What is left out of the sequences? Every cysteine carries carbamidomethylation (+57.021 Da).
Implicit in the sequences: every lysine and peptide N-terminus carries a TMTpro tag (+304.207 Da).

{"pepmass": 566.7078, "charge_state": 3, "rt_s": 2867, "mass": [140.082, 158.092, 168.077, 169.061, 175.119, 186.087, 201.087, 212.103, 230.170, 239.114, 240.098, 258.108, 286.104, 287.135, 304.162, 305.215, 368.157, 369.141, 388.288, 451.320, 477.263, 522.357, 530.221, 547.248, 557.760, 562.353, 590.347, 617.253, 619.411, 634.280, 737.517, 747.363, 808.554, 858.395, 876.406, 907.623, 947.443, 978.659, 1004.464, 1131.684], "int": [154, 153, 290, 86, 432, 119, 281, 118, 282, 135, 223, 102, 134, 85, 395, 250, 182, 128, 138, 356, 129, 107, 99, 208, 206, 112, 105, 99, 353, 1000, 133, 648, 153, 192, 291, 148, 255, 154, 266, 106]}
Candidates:
  KAVATPAK (almost certain, 99%)
PTMs: only the fixed ones
Chemical formula: C59[13C]21H139N13[15N]6O19
Calculated mass: 1697.1021 Da
Precursor error: -0.3 ppm
Explained intensity: 19%
Protein match: Nucleolin (Ncl, P09405)
Location: 88-95
Species: Mus musculus
Observed mass: 1697.102 Da
Residues the ladder does not order: none
Peak annotations: 305.215 (cleaved tag); 451.320 (y1); 522.357 (y2); 619.411 (y3); 737.517 (b1); 808.554 (b2); 907.623 (b3); 978.659 (b4)

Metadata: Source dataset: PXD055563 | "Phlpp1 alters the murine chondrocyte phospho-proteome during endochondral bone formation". Species: Mus musculus. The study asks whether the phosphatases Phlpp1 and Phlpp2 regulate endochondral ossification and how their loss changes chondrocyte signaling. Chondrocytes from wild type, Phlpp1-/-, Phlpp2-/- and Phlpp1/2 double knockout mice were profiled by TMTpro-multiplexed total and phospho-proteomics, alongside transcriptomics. Recorded for this sample: material: chondrocytes; extract: total protein (unenriched); fraction: 08. The sample was digested using trypsin. Source instrument: Orbitrap Fusion Lumos.